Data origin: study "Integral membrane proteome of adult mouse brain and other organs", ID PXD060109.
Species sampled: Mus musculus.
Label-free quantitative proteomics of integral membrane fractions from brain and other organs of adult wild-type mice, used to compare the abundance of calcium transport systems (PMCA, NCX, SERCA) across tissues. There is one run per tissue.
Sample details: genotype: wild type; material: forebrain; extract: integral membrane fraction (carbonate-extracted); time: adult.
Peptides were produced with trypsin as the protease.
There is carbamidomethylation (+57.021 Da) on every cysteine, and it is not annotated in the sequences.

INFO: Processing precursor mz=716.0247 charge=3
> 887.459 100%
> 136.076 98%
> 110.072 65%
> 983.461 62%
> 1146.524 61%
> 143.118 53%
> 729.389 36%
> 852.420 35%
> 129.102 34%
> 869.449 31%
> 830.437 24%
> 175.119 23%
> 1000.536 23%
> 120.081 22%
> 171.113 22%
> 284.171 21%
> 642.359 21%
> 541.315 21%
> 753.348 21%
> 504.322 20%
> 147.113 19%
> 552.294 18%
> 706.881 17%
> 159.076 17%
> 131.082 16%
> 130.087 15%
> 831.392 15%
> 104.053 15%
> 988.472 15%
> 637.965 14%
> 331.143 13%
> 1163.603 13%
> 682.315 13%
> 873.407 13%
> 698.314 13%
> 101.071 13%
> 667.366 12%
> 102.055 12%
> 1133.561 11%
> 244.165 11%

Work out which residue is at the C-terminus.
Lysine, written K.

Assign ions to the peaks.
* 104.05 = Imm-M
* 110.07 = Imm-H
* 129.10 = y1-H2O
* 130.09 = y1-NH3
* 131.08 = int(GT-CO)
* 136.08 = Imm-Y
* 143.12 = a2
* 147.11 = y1
* 159.08 = int(GT)
* 171.11 = b2
* 284.17 = y2
* 541.32 = y5
* 642.36 = y6
* 729.39 = y7
* 753.35 = b8
* 830.44 = y8
* 852.42 = b9
* 869.45 = y9-H2O
* 887.46 = y9
* 983.46 = b10
* 988.47 = y19++
* 1000.54 = y10
* 1146.52 = b11
* 1163.60 = y11

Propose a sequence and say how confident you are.
GLDGSSHVVMYLGTSTGSLHK (confidence 0.99)

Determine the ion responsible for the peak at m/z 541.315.
For m/z 541.315, the assignment is y5: the last 5 residues (GSLHK), charge 1+.

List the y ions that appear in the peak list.
y1, y2, y5, y6, y7, y8, y9, y10, y11 and y19.

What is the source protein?
Semaphorin-4A (Sema4a, Q62178), residues 425 to 445.

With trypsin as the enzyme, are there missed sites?
No missed cleavages.